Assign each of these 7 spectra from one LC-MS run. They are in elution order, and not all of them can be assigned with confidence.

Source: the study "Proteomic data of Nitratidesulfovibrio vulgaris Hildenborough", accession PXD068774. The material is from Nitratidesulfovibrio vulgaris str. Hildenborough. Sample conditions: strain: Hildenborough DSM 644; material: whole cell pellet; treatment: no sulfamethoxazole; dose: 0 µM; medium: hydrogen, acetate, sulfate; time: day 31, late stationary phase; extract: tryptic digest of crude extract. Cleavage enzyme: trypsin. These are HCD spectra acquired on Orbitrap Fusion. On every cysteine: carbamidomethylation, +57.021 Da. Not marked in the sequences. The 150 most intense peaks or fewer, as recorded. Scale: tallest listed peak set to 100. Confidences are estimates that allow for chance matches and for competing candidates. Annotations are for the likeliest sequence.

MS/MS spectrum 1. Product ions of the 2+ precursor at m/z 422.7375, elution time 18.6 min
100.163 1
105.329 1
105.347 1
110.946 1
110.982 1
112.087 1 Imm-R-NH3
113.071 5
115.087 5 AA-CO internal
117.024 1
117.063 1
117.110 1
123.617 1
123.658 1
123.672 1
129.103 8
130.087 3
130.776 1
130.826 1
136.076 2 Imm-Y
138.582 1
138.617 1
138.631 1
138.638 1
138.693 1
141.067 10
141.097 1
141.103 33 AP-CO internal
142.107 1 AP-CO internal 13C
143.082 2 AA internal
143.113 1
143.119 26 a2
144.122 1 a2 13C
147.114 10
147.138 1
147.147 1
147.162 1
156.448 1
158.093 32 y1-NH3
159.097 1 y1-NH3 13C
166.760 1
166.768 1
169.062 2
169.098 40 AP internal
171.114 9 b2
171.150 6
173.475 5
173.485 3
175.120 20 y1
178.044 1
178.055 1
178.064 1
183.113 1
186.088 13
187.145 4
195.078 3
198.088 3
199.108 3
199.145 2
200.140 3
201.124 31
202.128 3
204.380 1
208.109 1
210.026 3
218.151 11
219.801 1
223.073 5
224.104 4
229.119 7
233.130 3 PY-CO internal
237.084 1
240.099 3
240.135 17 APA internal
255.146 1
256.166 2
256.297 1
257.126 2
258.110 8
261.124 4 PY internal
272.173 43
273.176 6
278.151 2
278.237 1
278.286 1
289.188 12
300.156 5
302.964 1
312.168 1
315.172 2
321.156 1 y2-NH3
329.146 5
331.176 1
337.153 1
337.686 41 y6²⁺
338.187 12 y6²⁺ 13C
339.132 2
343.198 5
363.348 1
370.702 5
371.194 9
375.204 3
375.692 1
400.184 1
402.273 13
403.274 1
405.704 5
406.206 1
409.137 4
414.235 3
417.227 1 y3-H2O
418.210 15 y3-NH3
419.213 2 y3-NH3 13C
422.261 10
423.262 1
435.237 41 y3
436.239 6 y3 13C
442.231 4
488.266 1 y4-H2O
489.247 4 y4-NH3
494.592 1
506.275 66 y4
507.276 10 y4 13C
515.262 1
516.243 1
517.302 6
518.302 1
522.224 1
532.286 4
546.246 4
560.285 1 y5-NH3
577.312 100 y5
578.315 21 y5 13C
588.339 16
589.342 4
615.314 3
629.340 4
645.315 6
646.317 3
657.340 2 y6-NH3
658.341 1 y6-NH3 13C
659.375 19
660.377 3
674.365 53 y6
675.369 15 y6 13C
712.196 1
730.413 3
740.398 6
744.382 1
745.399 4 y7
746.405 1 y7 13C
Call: VAPAAPYR
P(correct): 99%
Further peaks fit a co-eluting peptide: NAAADIAAK, 2+, precursor 422.73. Ions: y1 147.11, b2 186.09, y2 218.15, b3 257.13, y3 289.19, y4 402.27, y5 517.30, y6 588.34, y7 659.38, y8 730.41

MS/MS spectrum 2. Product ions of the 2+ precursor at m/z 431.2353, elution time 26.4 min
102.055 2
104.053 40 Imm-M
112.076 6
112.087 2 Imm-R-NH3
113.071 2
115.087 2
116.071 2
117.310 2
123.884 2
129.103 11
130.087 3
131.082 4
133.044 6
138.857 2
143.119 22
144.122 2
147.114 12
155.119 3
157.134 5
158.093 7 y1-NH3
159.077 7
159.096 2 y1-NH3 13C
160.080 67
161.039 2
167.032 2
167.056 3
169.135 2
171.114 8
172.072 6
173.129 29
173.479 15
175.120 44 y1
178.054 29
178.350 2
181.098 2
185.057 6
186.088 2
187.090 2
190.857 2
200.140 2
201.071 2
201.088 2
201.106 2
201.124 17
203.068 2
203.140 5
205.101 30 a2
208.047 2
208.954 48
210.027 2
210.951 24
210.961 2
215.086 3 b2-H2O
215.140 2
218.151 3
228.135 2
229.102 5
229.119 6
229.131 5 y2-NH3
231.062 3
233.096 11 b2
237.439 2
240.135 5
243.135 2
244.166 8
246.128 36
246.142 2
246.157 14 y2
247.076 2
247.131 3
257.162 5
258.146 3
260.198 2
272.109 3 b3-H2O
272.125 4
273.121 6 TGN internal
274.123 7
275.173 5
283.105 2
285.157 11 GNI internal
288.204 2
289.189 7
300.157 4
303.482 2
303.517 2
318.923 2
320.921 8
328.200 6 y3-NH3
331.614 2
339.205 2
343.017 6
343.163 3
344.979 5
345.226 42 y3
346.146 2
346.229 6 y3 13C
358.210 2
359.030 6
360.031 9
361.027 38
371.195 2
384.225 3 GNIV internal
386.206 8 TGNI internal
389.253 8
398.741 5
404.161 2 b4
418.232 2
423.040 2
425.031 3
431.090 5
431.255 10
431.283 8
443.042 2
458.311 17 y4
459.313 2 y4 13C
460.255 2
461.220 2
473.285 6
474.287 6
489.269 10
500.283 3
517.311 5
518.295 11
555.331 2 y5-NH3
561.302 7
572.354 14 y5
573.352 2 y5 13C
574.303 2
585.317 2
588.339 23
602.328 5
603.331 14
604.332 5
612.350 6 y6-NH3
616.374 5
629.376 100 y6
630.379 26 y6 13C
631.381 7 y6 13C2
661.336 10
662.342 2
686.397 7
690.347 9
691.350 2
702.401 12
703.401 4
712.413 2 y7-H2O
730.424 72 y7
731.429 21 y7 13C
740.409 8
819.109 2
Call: MTGNIVAR
P(correct): 99%

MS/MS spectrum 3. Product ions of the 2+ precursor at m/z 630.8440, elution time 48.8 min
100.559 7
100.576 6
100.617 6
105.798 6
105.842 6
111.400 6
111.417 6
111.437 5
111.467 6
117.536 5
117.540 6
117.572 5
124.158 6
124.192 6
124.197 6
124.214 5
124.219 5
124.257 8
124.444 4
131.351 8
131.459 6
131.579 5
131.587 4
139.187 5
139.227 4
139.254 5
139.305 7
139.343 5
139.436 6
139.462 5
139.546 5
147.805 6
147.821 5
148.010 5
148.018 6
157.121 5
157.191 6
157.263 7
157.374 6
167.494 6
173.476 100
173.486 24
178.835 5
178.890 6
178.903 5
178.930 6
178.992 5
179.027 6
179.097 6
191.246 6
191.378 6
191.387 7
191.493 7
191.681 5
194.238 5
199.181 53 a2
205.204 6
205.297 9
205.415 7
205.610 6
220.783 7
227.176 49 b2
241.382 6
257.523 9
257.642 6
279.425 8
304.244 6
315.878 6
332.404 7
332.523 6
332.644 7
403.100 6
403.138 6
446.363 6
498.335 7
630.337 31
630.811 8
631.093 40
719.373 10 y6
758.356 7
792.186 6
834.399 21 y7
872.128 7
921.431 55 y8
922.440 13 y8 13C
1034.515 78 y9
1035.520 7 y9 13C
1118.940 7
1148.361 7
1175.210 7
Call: LLLSDSTNIER
P(correct): 90%

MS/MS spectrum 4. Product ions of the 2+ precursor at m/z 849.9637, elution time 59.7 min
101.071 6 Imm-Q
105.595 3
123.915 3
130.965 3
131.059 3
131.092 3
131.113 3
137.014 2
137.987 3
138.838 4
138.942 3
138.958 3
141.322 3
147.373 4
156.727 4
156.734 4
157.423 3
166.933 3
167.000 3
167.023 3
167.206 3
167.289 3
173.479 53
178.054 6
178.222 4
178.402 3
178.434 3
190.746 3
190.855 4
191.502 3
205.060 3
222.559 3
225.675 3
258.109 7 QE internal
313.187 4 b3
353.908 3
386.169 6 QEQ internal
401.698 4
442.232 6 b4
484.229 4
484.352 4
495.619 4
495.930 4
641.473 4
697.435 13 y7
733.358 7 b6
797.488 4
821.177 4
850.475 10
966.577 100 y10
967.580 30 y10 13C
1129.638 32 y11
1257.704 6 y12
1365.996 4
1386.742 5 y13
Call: ALQEQYPATPAAVLAR
P(correct): 90%

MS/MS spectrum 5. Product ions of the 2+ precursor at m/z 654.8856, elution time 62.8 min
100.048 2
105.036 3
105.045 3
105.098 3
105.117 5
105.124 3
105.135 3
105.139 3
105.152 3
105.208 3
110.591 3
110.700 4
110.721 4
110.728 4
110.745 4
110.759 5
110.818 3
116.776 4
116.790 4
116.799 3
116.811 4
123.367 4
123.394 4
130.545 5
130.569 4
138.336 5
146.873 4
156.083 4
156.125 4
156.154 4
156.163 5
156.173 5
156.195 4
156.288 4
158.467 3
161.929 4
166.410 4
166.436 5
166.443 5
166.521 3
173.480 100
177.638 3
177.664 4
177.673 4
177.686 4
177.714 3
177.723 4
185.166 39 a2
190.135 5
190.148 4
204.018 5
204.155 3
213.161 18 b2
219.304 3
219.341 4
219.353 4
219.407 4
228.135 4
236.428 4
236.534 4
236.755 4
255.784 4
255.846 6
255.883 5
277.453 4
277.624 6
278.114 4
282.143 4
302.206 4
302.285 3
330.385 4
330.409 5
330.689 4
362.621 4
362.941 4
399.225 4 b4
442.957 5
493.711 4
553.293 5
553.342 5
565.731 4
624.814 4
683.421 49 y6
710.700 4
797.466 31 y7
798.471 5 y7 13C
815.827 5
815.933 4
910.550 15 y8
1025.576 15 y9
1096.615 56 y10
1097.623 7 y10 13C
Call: IVADLNPQLGLR
P(correct): 90%

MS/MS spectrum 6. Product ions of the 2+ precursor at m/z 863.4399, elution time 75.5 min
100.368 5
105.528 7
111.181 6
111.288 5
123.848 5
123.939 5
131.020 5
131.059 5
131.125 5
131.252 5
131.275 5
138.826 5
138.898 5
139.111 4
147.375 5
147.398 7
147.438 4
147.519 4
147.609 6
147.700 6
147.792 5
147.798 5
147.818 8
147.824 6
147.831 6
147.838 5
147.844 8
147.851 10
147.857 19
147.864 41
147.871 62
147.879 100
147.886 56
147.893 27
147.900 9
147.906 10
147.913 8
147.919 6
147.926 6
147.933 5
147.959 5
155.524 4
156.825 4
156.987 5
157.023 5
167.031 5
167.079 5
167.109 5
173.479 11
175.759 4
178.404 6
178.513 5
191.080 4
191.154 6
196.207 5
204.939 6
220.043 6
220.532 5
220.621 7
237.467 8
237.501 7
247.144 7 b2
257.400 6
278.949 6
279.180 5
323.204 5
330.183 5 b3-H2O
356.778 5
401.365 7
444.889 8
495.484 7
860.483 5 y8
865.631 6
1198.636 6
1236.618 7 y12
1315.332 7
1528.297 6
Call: VFTAAGM[Oxidation]TATAEGEILK
P(correct): 60%

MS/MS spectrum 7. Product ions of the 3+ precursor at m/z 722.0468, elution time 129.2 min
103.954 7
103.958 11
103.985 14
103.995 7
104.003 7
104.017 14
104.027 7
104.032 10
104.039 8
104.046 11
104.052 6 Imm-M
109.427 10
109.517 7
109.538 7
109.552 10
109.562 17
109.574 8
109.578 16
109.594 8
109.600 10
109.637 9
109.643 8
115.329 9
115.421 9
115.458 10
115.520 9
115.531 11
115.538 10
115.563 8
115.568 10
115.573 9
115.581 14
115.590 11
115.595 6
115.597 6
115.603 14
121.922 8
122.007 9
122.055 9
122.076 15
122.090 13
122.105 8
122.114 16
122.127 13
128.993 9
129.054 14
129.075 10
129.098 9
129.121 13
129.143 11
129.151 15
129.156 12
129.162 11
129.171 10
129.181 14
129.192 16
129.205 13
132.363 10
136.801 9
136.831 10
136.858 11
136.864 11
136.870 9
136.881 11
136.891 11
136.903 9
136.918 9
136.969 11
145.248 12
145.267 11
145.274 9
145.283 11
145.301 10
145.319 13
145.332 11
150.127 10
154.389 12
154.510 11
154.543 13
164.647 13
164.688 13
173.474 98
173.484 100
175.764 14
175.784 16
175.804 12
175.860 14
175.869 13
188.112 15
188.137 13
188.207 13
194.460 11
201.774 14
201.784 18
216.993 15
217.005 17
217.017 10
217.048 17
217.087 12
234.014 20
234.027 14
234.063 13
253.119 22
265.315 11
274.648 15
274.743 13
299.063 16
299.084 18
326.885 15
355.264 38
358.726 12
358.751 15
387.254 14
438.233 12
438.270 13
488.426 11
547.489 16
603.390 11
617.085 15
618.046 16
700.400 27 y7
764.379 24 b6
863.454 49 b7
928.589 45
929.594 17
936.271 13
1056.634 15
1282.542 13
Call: VRYDMVVLATGMQPSLAGQK
P(correct): 60%